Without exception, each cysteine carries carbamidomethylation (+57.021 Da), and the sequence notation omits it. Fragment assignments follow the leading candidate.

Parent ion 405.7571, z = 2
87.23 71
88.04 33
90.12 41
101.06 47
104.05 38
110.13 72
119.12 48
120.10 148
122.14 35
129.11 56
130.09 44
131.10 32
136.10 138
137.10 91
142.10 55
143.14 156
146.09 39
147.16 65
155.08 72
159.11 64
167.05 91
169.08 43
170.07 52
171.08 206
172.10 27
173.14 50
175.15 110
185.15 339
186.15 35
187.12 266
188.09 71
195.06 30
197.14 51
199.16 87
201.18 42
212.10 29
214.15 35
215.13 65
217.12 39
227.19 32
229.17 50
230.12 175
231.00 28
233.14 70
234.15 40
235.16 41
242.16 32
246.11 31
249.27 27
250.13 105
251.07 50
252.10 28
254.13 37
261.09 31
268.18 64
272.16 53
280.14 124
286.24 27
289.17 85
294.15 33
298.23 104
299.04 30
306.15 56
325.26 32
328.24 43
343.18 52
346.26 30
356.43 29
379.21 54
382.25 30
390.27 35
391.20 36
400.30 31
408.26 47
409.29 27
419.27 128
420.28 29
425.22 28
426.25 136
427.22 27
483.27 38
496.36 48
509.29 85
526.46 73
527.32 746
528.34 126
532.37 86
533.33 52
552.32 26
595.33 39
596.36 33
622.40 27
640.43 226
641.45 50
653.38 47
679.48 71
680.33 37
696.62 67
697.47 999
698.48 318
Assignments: a(2) 143.14, y(1)-18 167.05, b(2) 171.08, y(1) 185.15, y(2)-18 280.14, y(2) 298.23, y(3)-18 408.26, y(3) 426.25, y(3)+i 427.22, y(4)-18 509.29, y(4) 527.32, y(4)+i 528.34, y(5)-18 622.40, y(5) 640.43, y(5)+i 641.45, y(6)-18 679.48, y(6) 697.47, y(6)+i 698.48
Best candidate: LGITQLR[+10.0083]
Certainty: 99%
Calculated mass: 809.4999 Da; Share of listed intensity explained: 46%; Bonds covered: 6 of 6; Source protein: Phenylalanine--tRNA ligase alpha subunit (FARSA, Q9Y285); Species: Homo sapiens; Precursor neutral mass: 809.500 Da

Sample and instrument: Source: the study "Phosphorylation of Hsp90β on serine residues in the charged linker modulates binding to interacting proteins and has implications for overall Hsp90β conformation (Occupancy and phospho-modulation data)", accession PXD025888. Sample organism: Homo sapiens. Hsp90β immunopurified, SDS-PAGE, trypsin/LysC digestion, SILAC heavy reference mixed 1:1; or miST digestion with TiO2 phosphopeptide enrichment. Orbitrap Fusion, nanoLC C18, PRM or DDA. Acquired on Orbitrap Fusion. Low-resolution MS/MS; allow 0.5 m/z on fragment masses.